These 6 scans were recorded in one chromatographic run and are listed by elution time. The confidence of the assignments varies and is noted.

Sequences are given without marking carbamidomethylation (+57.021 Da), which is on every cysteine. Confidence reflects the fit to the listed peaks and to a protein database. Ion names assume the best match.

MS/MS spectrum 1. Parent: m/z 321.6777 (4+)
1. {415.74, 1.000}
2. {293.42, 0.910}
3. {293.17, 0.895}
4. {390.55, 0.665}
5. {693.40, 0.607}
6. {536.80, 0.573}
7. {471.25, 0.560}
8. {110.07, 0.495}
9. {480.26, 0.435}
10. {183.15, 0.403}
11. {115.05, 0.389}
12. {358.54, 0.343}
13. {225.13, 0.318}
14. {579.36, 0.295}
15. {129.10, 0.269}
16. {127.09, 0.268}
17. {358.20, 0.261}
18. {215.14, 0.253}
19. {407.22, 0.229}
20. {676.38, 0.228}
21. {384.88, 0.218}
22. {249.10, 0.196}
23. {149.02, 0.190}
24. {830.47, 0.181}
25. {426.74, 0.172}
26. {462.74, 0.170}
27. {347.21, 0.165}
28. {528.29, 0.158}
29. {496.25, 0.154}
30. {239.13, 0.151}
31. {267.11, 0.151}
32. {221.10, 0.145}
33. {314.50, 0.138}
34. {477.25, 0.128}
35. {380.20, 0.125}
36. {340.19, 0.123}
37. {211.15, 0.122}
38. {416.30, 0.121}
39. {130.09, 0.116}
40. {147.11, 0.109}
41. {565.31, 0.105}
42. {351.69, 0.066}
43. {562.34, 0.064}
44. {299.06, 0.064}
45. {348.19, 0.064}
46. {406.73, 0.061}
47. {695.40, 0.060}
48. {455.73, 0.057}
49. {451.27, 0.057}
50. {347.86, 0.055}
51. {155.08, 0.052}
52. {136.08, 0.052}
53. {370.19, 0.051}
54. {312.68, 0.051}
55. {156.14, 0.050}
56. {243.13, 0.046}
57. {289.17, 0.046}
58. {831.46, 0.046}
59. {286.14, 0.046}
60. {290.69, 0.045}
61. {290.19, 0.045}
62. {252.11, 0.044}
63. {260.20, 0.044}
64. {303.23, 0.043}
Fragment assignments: 415.74 [y6 2+], 293.42 [y9 4+ isotope], 293.17 [y9 4+], 390.55 [y9 3+], 693.40 [y5], 536.80 [y8 2+], 471.25 [y7-H2O 2+], 110.07 [H immonium], 480.26 [y7 2+], 183.15 [int. PL-CO], 115.05 [b2], 358.54 [y8 3+ isotope], 579.36 [y4], 129.10 [y1-H2O], 127.09 [int. GP-CO], 358.20 [y8 3+], 215.14 [int. LE-CO], 407.22 [y6-NH3 2+], 676.38 [y5-NH3], 249.10 [int. EH-H2O], 830.47 [y6], 347.21 [y5 2+], 528.29 [y8-NH3 2+], 267.11 [int. EH], 477.25 [int. PLEH], 380.20 [int. LEH], 340.19 [int. PLE], 211.15 [int. PL], 416.30 [y3], 130.09 [y1-NH3], 147.11 [y1], 562.34 [y4-NH3], 155.08 [int. GP], 136.08 [Y immonium], 243.13 [int. LE], 290.19 [y4 2+], 252.11 [int. HN], 260.20 [y2]
Peptide: GGPLEHNYRLK
Confidence: confident

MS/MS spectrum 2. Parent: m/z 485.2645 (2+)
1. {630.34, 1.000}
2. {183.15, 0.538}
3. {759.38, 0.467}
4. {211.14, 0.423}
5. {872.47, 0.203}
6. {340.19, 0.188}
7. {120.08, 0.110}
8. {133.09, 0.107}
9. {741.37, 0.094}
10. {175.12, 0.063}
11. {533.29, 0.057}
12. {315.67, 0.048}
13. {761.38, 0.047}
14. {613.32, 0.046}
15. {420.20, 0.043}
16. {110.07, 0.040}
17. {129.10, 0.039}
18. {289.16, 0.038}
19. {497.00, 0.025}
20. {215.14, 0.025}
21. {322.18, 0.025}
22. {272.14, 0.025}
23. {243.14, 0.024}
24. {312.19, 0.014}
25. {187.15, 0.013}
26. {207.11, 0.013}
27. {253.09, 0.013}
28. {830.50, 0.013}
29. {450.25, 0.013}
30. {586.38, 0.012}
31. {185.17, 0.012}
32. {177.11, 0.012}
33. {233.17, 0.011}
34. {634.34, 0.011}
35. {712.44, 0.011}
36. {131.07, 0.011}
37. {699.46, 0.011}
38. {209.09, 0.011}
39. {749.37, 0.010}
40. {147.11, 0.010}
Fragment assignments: 630.34 [y5], 183.15 [a2], 759.38 [y6], 211.14 [b2], 872.47 [y7], 340.19 [b3], 175.12 [y1], 533.29 [y4], 315.67 [y5 2+], 613.32 [y5-NH3], 420.20 [y3], 289.16 [y2], 215.14 [int. LQ[Deamidated]-CO], 322.18 [b3-H2O], 272.14 [y2-NH3], 243.14 [int. LQ[Deamidated]], 312.19 [a3]
Peptide: PLQ[Deamidated]PLMNR
Confidence: confident

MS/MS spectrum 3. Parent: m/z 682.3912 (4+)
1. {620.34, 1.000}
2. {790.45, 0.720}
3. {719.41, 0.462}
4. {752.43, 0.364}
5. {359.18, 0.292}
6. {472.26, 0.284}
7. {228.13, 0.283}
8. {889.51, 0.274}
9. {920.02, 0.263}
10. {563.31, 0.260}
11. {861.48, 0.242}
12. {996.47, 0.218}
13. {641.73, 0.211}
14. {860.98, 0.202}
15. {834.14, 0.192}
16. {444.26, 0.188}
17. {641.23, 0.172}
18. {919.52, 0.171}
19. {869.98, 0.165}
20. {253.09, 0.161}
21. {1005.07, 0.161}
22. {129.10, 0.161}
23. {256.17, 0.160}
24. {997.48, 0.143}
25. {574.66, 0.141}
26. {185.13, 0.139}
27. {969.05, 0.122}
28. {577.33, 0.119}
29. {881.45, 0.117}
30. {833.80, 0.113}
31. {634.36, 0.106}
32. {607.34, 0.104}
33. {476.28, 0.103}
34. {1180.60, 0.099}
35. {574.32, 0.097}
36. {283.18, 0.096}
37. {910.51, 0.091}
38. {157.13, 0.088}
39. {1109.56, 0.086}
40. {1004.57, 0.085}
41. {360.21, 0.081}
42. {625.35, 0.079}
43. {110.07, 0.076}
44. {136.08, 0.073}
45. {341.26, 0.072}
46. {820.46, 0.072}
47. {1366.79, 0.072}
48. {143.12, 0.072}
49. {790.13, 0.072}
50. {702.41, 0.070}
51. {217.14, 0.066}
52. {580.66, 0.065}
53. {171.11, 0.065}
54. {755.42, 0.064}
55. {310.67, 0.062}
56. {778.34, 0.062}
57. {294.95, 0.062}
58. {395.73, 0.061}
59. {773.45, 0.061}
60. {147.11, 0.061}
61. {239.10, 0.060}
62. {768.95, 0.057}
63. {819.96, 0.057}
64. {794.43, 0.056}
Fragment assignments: 620.34 [y7], 790.45 [y9], 719.41 [y8], 752.43 [y23 3+], 359.18 [b4], 472.26 [b5], 228.13 [b3], 889.51 [y10], 920.02 [b18 2+ isotope], 563.31 [y6], 861.48 [b17-NH3 2+], 860.98 [b17-H2O 2+], 834.14 [y25 3+ isotope], 444.26 [a5], 919.52 [b18 2+], 869.98 [b17 2+], 1005.07 [b20 2+ isotope], 129.10 [y1-H2O], 969.05 [b19 2+], 833.80 [y25 3+], 476.28 [y5], 910.51 [b18-H2O 2+], 1004.57 [b20 2+], 360.21 [y8 2+], 341.26 [int. KVL], 143.12 [int. GI-CO], 790.13 [y24 3+], 171.11 [int. GI], 310.67 [y7 2+], 395.73 [y9 2+], 147.11 [y1]
Peptide: GGIMLPEKSQGKVLQATVVAVGSGSKGK
Confidence: probable

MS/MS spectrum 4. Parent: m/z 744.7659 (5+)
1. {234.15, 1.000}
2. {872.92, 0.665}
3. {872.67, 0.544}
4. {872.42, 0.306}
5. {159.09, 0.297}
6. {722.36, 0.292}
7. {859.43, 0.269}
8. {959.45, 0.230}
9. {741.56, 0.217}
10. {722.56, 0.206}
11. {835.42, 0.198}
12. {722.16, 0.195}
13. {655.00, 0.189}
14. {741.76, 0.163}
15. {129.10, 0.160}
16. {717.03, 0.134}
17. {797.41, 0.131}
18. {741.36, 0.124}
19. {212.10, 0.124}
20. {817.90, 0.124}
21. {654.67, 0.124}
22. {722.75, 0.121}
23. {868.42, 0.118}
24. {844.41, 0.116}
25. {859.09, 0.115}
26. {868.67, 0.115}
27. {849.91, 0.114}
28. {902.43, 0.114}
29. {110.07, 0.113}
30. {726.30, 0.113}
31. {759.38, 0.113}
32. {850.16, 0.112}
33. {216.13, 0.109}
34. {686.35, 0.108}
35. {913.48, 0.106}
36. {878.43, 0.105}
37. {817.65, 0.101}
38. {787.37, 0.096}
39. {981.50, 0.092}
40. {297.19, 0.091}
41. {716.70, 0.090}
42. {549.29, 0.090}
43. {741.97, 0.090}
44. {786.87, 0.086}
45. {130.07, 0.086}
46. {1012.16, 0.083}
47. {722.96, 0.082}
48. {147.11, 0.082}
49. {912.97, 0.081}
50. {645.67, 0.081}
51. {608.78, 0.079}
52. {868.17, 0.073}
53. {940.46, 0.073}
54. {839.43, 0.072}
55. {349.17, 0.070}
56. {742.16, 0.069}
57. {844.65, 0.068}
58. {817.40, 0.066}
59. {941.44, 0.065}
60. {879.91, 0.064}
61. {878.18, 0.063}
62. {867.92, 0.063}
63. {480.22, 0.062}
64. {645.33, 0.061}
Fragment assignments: 234.15 [y2], 159.09 [W immonium], 859.43 [b22 3+ isotope], 959.45 [y9], 741.56 [parent-NH3 5+ isotope], 835.42 [b21 3+], 655.00 [b16 3+ isotope], 741.76 [parent-NH3 5+ 2nd isotope], 129.10 [y1-H2O], 717.03 [b17 3+ isotope], 741.36 [parent-NH3 5+], 212.10 [b3], 654.67 [b16 3+], 859.09 [b22 3+], 902.43 [y8], 110.07 [H immonium], 759.38 [b19 3+], 216.13 [y2-H2O], 686.35 [y6], 787.37 [y15 2+ isotope], 981.50 [b16 2+], 716.70 [b17 3+], 549.29 [y5], 741.97 [parent-NH3 5+ 3rd isotope], 786.87 [y15 2+], 1012.16 [b26 3+], 147.11 [y1], 912.97 [b15 2+], 608.78 [y11 2+], 839.43 [b14 2+], 349.17 [y3], 879.91 [y16 2+], 480.22 [y9 2+]
Peptide: GGPLEHNYRLKQFHFHWGAIDAWGSEHTVDSK
Confidence: probable

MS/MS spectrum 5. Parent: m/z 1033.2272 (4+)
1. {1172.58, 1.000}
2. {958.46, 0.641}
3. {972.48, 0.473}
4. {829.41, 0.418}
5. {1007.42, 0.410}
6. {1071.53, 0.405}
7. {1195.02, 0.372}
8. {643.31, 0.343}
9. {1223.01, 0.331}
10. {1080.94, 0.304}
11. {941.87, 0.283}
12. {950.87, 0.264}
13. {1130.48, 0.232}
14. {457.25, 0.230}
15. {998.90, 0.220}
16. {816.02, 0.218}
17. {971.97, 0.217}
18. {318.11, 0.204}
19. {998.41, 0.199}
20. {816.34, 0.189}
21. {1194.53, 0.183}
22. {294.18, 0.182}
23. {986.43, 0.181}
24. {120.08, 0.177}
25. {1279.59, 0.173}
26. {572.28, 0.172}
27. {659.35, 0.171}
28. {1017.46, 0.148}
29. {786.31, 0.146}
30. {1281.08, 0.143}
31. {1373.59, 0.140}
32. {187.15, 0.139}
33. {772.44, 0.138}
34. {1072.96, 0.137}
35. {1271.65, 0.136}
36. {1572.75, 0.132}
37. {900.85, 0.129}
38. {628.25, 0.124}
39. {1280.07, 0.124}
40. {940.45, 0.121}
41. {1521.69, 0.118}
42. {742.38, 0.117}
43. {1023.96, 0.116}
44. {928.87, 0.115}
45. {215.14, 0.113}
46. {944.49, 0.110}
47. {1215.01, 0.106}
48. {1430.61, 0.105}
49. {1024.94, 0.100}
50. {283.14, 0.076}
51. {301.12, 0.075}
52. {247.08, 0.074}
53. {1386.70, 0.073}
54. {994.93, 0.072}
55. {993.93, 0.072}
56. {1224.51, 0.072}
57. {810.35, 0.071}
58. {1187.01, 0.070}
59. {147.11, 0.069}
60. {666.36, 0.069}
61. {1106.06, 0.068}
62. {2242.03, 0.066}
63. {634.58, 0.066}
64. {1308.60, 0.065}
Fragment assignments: 1172.58 [y10], 958.46 [y8], 829.41 [y7], 1007.42 [b18 2+], 1071.53 [y9], 1195.02 [b21 2+ isotope], 643.31 [y5], 1223.01 [b22 2+], 1080.94 [b19 2+], 941.87 [b17-H2O 2+], 950.87 [b17 2+], 1130.48 [b20 2+], 457.25 [y3], 998.90 [b18-NH3 2+], 998.41 [b18-H2O 2+], 1194.53 [b21 2+], 294.18 [y2], 986.43 [b27 3+], 120.08 [F immonium], 572.28 [y4], 786.31 [b14 2+], 187.15 [int. TI-CO], 1271.65 [y11], 628.25 [b11 2+], 940.45 [y8-H2O], 742.38 [y6], 215.14 [int. TI], 301.12 [b3], 147.11 [y1], 1106.06 [y20-H2O 2+]
Peptide: DQGSRHDSEQDNSDNNTIFVQGLGENVTIESVADYFK selected as M+1
Confidence: likely
Runners-up: DQGSRHDSEQDNSDNNTIFVQGLGEN[Deamidated]VTIESVADYFK - unlikely

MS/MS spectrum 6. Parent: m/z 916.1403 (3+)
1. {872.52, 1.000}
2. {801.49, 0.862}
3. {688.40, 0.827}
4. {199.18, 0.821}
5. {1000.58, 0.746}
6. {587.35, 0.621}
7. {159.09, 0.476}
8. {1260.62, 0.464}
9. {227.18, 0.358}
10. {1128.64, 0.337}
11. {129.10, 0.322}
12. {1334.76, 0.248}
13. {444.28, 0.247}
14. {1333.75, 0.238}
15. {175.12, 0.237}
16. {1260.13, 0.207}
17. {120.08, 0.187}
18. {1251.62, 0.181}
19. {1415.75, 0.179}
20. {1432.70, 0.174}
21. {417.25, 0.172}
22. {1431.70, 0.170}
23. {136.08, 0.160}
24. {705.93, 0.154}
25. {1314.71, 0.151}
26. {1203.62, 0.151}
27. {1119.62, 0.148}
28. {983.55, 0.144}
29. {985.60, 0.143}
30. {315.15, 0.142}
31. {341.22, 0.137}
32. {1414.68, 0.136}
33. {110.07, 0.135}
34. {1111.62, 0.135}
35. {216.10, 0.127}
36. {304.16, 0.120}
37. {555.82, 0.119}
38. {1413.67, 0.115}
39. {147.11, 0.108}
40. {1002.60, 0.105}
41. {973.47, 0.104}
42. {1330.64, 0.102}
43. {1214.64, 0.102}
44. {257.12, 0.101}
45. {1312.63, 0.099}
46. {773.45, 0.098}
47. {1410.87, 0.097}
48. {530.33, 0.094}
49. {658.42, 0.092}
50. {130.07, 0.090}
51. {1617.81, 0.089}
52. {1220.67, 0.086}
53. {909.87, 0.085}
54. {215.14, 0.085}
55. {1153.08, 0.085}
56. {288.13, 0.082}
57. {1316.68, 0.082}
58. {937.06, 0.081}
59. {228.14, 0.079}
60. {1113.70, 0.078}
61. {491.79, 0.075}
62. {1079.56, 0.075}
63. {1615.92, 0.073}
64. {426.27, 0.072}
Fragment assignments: 872.52 [y8], 801.49 [y7], 688.40 [y6], 199.18 [a2], 1000.58 [y9], 587.35 [y5], 159.09 [W immonium], 1260.62 [y21 2+ isotope], 227.18 [b2], 1128.64 [y10], 175.12 [y1], 1260.13 [y21 2+], 1251.62 [y21-NH3 2+], 1432.70 [b12 isotope], 417.25 [y3], 1431.70 [b12], 136.08 [Y immonium], 1314.71 [y11], 983.55 [y9-NH3], 315.15 [int. WQ], 341.22 [b3], 1414.68 [b12-NH3], 110.07 [H immonium], 1111.62 [y10-NH3], 216.10 [int. NT], 304.16 [y2], 555.82 [y10-H2O 2+], 1330.64 [b11], 257.12 [int. QQ], 1312.63 [b11-H2O], 530.33 [y4], 215.14 [int. LT], 288.13 [int. TW], 228.14 [int. IN], 491.79 [y9-H2O 2+]
Peptide: IINTEQYMHSLTWQQALTGLLER selected as M+1
Confidence: likely
Runners-up: IINTEQ[Deamidated]YMHSLTWQQALTGLLER - unlikely

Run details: Sample species: Homo sapiens. The protease used was trypsin. The technique used to fragment the peptides was HCD.